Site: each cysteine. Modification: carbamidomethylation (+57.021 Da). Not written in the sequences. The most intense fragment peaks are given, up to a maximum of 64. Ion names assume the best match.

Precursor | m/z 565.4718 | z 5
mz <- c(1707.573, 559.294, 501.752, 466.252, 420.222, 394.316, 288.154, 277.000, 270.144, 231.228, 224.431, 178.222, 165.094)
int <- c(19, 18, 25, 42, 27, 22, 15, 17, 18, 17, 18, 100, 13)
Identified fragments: y4 (466.25); y6^2 +MK(gg) (420.22); y7^2 +Y (501.75); b3 +SSL (288.15); b3-H2O (270.14)
Interpretation: SSLLGSGDWHQYYDIVYMK(gg)PHGR, 60%

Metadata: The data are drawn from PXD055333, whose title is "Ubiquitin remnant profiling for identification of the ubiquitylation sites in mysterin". The sample analysed here came from Homo sapiens. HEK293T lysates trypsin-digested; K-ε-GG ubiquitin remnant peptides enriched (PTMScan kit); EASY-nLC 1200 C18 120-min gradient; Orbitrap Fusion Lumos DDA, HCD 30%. The sample: strain: HEK293T; material: cells; genotype: mysterin ATPase mutant (K2426A/K2775A) overexpression; extract: K-ε-GG ubiquitin remnant peptide enrichment. The digest was prepared with trypsin. Fragmentation: HCD; instrument: Orbitrap Fusion Lumos.